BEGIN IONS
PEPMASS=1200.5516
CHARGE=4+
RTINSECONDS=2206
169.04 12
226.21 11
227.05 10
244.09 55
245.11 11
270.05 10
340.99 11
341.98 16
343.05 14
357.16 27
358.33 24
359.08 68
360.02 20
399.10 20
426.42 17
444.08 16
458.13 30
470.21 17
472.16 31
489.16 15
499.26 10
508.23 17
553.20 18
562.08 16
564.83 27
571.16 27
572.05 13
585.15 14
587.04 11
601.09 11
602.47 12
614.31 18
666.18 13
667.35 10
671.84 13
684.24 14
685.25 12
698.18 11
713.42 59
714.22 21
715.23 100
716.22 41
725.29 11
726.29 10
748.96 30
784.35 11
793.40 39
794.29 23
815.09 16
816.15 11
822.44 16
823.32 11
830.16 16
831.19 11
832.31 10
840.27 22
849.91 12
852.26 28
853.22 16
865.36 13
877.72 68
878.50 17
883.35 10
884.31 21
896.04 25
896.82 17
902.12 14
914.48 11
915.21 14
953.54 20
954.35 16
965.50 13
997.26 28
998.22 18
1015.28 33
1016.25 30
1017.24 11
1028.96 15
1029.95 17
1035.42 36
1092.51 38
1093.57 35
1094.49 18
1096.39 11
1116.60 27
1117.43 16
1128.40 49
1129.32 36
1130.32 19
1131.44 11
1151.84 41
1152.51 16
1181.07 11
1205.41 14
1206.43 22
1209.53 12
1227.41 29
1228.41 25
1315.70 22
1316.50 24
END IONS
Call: C[+57.0215]WTHETSLLVDQDIENDLPATEYYDFFAPDFTLHPEINSR
P(correct): 0.99
Modifications: carbamidomethylation on C1
Error: -0.8 ppm
Intensity explained: 45%
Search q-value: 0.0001
Neutral mass: 4798.177 Da
Residues the ladder does not order: C1-H4, E5-T6, S7-L8, Q12-D13, N16-L18, P19-T21, E22-F26, P29-T32, P35-E36, I37-R40
Ion assignments: 489.16 -> y4, 715.23 -> y6, 852.26 -> y7, 965.50 -> y8, 713.42 -> y12++, 748.96 -> y13++, 822.44 -> y14++, 1181.07 -> y19++, 1315.70 -> y22++, 877.72 -> y22+++, 585.15 -> b4, 815.09 -> b6, 1015.28 -> b8, 508.23 -> b8++, 1128.40 -> b9, 564.83 -> b9++, 1227.41 -> b10, 614.31 -> b10++, 671.84 -> b11++, 793.40 -> b13++, 849.91 -> b14++, 914.48 -> b15++, 359.08 -> y3-NH3, 472.16 -> y4-NH3, 698.18 -> y6-NH3, 997.26 -> b8-H2O, 953.54 -> y16++ or y24+++, 360.02 -> y3-NH3 isotope, 716.22 -> y6 isotope, 816.15 -> b6 isotope, 853.22 -> y7 isotope, 998.22 -> b8-H2O isotope, 1129.32 -> b9 isotope, 1228.41 -> b10 isotope

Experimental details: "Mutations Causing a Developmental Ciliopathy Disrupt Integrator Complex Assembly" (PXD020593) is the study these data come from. The study's record names Drosophila melanogaster and Homo sapiens. Experimental condition: strain: S2. Proteins were proteolysed with trypsin. The spectra were recorded on Orbitrap Fusion. Low-resolution MS/MS; allow 0.5 m/z on fragment masses.